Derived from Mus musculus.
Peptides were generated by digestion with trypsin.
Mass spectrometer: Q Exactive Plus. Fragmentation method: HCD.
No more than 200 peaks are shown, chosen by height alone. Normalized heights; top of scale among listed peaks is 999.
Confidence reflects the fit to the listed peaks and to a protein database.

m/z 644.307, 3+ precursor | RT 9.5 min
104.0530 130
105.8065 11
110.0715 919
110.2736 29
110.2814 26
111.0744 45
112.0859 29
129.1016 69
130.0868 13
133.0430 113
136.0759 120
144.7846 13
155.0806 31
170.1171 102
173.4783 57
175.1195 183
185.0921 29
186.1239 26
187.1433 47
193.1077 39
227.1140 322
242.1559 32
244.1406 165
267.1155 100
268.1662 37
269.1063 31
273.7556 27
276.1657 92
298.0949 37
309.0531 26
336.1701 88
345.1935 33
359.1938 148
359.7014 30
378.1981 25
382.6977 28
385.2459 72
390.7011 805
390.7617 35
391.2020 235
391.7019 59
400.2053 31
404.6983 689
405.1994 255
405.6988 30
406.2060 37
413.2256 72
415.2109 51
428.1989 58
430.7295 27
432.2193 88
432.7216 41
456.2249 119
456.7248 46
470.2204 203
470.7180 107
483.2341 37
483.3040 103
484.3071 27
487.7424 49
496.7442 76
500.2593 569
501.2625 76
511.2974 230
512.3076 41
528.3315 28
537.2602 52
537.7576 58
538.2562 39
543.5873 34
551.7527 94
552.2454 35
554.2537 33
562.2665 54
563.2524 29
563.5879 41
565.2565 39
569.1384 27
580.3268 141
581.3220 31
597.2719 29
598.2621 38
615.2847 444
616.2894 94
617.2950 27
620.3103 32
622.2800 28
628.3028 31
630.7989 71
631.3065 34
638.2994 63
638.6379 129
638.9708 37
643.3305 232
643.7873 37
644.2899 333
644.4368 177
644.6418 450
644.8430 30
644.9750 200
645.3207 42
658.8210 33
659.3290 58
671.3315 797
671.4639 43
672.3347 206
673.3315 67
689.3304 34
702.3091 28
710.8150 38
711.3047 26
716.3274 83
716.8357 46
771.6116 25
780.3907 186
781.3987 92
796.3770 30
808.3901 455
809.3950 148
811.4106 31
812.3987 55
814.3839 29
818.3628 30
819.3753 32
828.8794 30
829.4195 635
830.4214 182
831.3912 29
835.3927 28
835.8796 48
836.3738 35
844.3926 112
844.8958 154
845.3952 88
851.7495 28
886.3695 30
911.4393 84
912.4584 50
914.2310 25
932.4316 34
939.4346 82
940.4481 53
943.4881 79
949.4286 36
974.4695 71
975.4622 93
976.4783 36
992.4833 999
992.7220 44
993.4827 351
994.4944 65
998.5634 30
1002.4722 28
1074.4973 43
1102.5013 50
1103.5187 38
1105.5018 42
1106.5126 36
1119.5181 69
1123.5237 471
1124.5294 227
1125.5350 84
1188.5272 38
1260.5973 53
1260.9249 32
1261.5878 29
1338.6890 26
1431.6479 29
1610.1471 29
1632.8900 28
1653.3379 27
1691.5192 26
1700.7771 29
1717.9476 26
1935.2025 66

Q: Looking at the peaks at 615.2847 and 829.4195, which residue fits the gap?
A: Difference 214.1348, in line with lysine (K) with hydroxyisobutyrylation (residue mass 214.1317).

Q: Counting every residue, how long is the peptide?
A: 15 amino acid residues.

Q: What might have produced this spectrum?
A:
1. SRPGLC[+57.0215]HMYK[+86.0368]DSHTR, 0.90

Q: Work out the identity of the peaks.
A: 104.0530: Imm-M, 110.0715: Imm-H, 111.0744: Imm-H iso1, 112.0859: Imm-R-NH3, 133.0430: Imm-C(cam), 136.0759: Imm-Y, 155.0806: int(PG), 175.1195: y1, 227.1140: b2-NH3, 244.1406: b2, 268.1662: int(PGL), 269.1063: int(HM), 276.1657: y2, 336.1701: b6²⁺, 404.6983: b7²⁺, 405.1994: b7²⁺ iso1, 405.6988: b7²⁺ iso2, 413.2256: y3, 415.2109: y6²⁺, 428.1989: int(PGLC[+57.0215]), 470.2204: b8²⁺, 470.7180: b8²⁺ iso1, 483.2341: y4-NH3, 483.3040: a5, 484.3071: a5 iso1, 487.7424: y7-H2O²⁺, 496.7442: y7²⁺, 500.2593: y4, 501.2625: y4 iso1, 511.2974: b5, 551.7527: b9²⁺, 562.2665: y8²⁺, 565.2565: int(PGLC[+57.0215]H), 597.2719: y5-H2O, 598.2621: y5-NH3, 615.2847: y5, 616.2894: y5 iso1, 617.2950: y5 iso2, 622.2800: y9-NH3²⁺, 630.7989: y9²⁺, 631.3065: y9²⁺ iso1, 638.2994: p-H2O³⁺, 638.6379: p-NH3³⁺, 638.9708: p-NH3³⁺ iso1, 658.8210: b10²⁺, 671.3315: b6, 672.3347: b6 iso1, 702.3091: y10-NH3²⁺, 710.8150: y10²⁺, 716.3274: b11²⁺, 716.8357: b11²⁺ iso1, 780.3907: a7, 781.3987: a7 iso1, 808.3901: b7, 809.3950: b7 iso1, 811.4106: y6-H2O, 812.3987: y6-NH3, 819.3753: b13-H2O²⁺, 829.4195: y6, 830.4214: y6 iso1, 835.3927: y13-H2O²⁺, 835.8796: y13-NH3²⁺, 836.3738: y13-NH3²⁺ iso1, 844.3926: y13²⁺, 844.8958: y13²⁺ iso1, 845.3952: y13²⁺ iso2, 911.4393: a8, 939.4346: b8, 974.4695: y7-H2O, 975.4622: y7-NH3, 992.4833: y7, 993.4827: y7 iso1, 994.4944: y7 iso2, 1074.4973: a9, 1102.5013: b9, 1105.5018: y8-H2O, 1106.5126: y8-H2O iso1, 1123.5237: y8, 1124.5294: y8 iso1, 1125.5350: y8 iso2, 1260.5973: y9, 1431.6479: b11

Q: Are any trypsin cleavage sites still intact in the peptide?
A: No missed cleavages.